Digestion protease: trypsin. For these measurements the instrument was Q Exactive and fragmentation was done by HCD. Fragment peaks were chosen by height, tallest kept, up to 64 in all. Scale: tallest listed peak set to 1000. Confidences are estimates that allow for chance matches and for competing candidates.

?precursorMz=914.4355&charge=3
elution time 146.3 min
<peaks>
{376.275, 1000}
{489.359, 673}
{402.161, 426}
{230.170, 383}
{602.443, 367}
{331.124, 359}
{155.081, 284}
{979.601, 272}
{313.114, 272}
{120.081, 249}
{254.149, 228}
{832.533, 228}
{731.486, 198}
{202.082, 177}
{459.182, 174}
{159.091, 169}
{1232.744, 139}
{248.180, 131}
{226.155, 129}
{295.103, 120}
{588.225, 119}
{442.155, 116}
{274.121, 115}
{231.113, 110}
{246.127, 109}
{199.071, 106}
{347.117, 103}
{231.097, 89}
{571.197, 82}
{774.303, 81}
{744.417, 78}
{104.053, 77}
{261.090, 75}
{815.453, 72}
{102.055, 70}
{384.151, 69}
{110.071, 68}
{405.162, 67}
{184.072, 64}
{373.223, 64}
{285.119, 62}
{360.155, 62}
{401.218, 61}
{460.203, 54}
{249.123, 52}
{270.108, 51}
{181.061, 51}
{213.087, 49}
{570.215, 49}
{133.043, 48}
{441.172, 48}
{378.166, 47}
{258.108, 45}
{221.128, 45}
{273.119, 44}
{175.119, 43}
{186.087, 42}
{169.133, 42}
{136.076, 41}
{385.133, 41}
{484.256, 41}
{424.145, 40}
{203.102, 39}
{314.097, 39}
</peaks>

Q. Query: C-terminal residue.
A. Lysine, symbol K.

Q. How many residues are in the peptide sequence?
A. 22 amino acid residues.

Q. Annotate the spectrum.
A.
| m/z | ion |
|---|---|
| 102.055 | a1 |
| 104.053 | imm(M) |
| 120.081 | imm(F) |
| 133.043 | imm(C(cam)) |
| 155.081 | internal PG |
| 159.091 | imm(W) |
| 184.072 | internal SN-H2O |
| 186.087 | internal NA |
| 199.071 | b2-H2O |
| 202.082 | internal SN |
| 203.102 | internal TE-CO |
| 213.087 | internal DP |
| 221.128 | internal FT-CO |
| 230.170 | intact tag |
| 231.097 | internal TE |
| 231.113 | internal FT-H2O |
| 246.127 | internal C[+57.0215]L-CO |
| 249.123 | internal FT |
| 254.149 | internal PGV |
| 258.108 | internal AGE |
| 261.090 | internal ME |
| 270.108 | internal DPG |
| 273.119 | internal SNA |
| 274.121 | internal C[+57.0215]L |
| 313.114 | b3-H2O |
| 314.097 | b3-NH3 |
| 331.124 | b3 |
| 347.117 | internal WC[+57.0215] |
| 360.155 | internal FTE-H2O |
| 376.275 | y1 |
| 378.166 | internal FTE |
| 384.151 | b4-H2O |
| 385.133 | b4-NH3 |
| 401.218 | internal PGVF |
| 402.161 | b4 |
| 405.162 | internal C[+57.0215]LM |
| 441.172 | b5-H2O |
| 442.155 | b5-NH3 |
| 459.182 | b5 |
| 460.203 | internal WC[+57.0215]L |
| 489.359 | y2 |
| 570.215 | b6-H2O |
| 571.197 | b6-NH3 |
| 588.225 | b6 |
| 602.443 | y3 |
| 731.486 | y4 |
| 774.303 | b7 |
| 832.533 | y5 |
| 979.601 | y6 |
| 1232.744 | y9 |

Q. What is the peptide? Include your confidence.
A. [+42.0106]-SSNAGEWC[+57.0215]LMESDPGVFTELIK[+229.1629] (almost certain, 99%)

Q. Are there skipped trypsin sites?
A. It has none.

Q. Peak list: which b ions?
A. b3, b4, b5, b6 and b7.

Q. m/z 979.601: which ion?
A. Peak at m/z 979.601, assigned y6: the last 6 residues (FTELIK), charge 1+.